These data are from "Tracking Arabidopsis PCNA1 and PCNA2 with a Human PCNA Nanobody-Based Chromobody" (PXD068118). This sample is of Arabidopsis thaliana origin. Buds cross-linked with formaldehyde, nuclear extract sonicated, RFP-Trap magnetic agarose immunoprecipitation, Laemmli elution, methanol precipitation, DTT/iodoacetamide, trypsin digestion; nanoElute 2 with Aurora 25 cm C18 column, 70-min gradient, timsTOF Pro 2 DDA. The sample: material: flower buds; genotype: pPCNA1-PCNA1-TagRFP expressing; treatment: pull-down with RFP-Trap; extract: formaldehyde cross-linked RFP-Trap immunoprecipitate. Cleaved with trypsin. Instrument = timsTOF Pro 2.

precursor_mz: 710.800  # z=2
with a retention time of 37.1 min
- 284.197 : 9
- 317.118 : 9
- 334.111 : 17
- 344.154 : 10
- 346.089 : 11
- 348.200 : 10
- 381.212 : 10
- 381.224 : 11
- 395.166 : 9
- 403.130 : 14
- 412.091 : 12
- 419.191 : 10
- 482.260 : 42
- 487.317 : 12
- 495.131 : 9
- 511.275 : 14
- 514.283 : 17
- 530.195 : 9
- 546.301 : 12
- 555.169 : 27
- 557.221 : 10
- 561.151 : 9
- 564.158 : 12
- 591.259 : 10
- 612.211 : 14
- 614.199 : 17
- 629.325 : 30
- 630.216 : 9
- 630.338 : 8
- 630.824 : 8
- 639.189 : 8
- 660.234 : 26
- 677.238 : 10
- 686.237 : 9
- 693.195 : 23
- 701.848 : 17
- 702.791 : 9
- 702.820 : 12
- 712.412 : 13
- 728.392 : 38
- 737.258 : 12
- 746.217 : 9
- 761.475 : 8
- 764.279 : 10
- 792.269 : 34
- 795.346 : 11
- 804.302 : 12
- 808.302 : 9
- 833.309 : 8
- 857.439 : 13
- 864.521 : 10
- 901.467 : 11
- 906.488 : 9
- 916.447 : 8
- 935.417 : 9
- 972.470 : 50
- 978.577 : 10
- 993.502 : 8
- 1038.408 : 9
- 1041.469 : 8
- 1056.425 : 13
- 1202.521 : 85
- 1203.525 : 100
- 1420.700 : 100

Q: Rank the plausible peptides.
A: SMDDDEVFTYAK
Chance of being right: 99%
Also possible: -

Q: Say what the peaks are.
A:
334.111	b3
346.089	int(DDD)
381.212	y3
482.260	y4
564.158	b5
629.325	y5
693.195	b6
728.392	y6
764.279	a7
792.269	b7
857.439	y7
972.470	y8
1202.521	y10
1203.525	y10 13C

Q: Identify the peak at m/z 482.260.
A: That's y4 at m/z 482.260, in other words the last 4 residues (TYAK), charge 1+.

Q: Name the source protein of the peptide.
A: Pyridoxal 5'-phosphate synthase subunit PDX1.1 (PDX11, O80448), residues 193 to 204 (not unique: other genes encoding it, 1).